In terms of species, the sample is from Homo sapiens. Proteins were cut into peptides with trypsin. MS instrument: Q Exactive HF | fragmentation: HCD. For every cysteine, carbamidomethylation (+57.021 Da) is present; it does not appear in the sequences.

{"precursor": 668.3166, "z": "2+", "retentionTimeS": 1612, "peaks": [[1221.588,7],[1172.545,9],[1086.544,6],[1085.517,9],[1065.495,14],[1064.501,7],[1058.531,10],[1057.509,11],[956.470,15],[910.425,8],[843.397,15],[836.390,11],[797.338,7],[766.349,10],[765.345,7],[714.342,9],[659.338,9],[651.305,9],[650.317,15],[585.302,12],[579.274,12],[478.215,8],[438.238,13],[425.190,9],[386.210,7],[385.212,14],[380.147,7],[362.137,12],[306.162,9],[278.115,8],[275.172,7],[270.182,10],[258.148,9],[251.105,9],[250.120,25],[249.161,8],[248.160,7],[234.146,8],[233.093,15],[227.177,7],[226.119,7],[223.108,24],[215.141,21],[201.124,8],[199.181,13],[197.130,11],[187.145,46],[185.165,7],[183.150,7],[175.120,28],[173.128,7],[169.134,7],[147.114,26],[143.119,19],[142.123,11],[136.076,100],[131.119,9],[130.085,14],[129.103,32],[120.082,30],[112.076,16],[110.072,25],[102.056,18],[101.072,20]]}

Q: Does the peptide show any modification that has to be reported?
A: No, there is none to report.

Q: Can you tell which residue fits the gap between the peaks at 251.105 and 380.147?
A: A difference of 129.042 is observed; it matches glutamate (E), residue mass 129.043.

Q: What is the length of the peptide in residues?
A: 10 residues long.

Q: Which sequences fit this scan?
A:
* YSEIEEFYQK, probability 0.99

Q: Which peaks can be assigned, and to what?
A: Imm-Q at 101.072, Imm-E at 102.056, Imm-F at 120.082, y1-H2O at 129.103, y1-NH3 at 130.085, Imm-Y at 136.076, y1 at 147.114, a2 at 223.108, b2-H2O at 233.093, b2 at 251.105, y2-NH3 at 258.148, y2 at 275.172, b3-H2O at 362.137, b3 at 380.147, y3 at 438.238, y4 at 585.302, y5 at 714.342, y6 at 843.397, y7 at 956.470, y8 at 1085.517, y9 at 1172.545